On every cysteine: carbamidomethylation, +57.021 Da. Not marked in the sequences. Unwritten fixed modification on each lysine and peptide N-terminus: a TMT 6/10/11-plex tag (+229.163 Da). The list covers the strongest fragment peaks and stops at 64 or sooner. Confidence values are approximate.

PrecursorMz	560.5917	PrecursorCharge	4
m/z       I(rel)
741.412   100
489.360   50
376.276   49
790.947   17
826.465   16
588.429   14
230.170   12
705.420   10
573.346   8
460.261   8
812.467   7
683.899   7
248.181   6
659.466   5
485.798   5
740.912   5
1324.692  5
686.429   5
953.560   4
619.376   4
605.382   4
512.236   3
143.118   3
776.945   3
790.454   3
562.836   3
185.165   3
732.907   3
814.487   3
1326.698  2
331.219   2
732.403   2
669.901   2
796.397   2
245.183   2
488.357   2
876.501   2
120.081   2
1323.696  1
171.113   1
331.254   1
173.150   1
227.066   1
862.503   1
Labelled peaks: y1 +K 376.276, y2 +L 489.360, y2++ 245.183, y3 +V 588.429, y4 +A 659.466, b1 +T 331.219, b2 +E 460.261, b3 +L 573.346, b4 +L 686.429, b5 +Q 814.487, b6++ +R 485.798, b8++ +PG 562.836, b9++ +I 619.376, b10++ +E 683.899, b11++ +D 741.412, b12++ +V 790.947, b13++ +A 826.465, b6-NH3 953.560, b11-H2O++ 732.403, internal GI-CO 143.118, internal GI 171.113, internal PGIED 512.236, cleaved tag 230.170, b11-H2O++ 13C 732.907
Assignment: TELLQRPGIEDVAVLK
Reliability: 99%
Modified residues: only the fixed ones | Chemical formula: C95[13C]8H177N23[15N]2O29 | Calculated monoisotopic mass: 2238.3353 Da | Intensity explained: 84% | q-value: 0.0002 | Source protein: Early endosome antigen 1 (EEA1, Q15075) | Location: 212-227 | Protein's organism: Homo sapiens | Stretches of unproven order: P7-G8

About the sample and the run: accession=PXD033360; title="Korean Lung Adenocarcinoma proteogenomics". Sample organism: Homo sapiens. The sample: material: lung tissue; clinical group: never-smoker lung adenocarcinoma without EGFR or ALK alteration; extract: tryptic peptides, high-pH reversed-phase fraction, global proteome; fraction: 1. Protease for the digest: trypsin. How were the spectra acquired? On Q Exactive, using HCD.